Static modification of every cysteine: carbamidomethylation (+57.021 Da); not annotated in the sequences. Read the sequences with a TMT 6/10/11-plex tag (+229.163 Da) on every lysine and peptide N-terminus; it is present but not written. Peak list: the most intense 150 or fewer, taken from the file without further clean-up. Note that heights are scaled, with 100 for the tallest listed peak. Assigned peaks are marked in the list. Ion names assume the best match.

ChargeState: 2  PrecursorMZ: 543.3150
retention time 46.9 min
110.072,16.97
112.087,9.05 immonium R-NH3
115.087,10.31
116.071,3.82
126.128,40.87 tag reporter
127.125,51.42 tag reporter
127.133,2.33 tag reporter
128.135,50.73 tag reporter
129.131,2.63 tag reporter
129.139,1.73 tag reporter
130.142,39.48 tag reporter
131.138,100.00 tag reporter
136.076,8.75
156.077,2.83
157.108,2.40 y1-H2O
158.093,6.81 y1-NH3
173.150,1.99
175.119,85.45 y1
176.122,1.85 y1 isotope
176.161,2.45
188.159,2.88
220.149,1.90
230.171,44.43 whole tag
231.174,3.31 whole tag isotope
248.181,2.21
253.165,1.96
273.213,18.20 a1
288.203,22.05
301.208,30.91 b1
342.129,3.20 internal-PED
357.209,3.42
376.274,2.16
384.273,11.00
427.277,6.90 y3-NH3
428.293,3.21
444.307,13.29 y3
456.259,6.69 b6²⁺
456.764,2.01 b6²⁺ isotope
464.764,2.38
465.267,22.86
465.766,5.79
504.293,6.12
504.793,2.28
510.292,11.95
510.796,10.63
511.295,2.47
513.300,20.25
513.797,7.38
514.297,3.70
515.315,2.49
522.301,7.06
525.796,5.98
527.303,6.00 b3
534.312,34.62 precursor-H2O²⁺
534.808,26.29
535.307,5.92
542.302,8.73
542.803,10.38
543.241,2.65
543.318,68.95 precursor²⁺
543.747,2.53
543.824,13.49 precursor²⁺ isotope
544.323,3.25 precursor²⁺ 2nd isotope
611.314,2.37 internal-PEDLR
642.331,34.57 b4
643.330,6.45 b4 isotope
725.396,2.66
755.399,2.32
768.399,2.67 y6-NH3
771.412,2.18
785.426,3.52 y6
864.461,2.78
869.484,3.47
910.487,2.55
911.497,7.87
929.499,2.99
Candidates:
  APEDLRR | probable, 90%
Modified residues: only the fixed ones | Error: -3.5 ppm | Intensity explained: 71% | From protein: C4a anaphylatoxin (A0ABI7YU38) | Protein's organism: Felis catus | Observed mass: 1084.615 Da

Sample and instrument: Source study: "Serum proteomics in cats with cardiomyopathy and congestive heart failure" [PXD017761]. Source species: Felis catus. Sample details: material: serum. The protein sample was treated with trypsin for digestion. Measured on Q Exactive.